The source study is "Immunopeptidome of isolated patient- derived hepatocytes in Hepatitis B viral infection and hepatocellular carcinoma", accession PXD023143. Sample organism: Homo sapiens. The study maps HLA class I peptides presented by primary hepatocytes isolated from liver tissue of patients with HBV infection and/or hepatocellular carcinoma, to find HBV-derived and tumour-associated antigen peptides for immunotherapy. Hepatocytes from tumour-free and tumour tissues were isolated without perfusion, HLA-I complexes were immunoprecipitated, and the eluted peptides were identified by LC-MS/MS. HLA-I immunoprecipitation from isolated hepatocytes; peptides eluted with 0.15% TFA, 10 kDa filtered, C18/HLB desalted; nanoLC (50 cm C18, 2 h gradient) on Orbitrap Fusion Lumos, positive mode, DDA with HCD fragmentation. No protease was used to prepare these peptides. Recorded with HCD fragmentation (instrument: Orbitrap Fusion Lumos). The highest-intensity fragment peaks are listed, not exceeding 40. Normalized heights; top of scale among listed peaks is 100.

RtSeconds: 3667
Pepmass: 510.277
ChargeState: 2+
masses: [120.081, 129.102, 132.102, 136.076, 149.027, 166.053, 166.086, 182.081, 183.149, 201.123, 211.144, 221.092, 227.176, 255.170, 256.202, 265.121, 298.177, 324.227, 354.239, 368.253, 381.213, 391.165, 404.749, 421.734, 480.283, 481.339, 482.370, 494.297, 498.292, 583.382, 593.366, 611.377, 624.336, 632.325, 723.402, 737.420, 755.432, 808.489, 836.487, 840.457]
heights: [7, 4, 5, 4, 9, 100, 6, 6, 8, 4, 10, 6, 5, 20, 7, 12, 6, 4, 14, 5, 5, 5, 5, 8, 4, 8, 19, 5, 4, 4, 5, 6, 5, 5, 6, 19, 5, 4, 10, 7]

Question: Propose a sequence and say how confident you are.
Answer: LPLSTVGSVM[Oxidation] (confidence 99%)

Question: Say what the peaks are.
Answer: 166.053 [y1], 265.121 [y2], 211.144 [b2], 324.227 [b3], 611.377 [b6], 755.432 [b8], 201.123 [y2-CH4SO], 391.165 [y4-H2O], 632.325 [y7-CH4SO], 494.297 [b5-H2O], 593.366 [b6-H2O], 737.420 [b8-H2O], 836.487 [b9-H2O], 183.149 [a2], 583.382 [a6], 298.177 [int PLS], 498.292 [int PLSTV]

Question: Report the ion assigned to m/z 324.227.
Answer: m/z 324.227 corresponds to b3, i.e. the first 3 residues (LPL), charge 1+.

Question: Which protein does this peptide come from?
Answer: AP-1 complex subunit beta-1 (AP1B1, Q10567), residues 795 to 804.

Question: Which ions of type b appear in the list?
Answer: b2, b3, b6 and b8.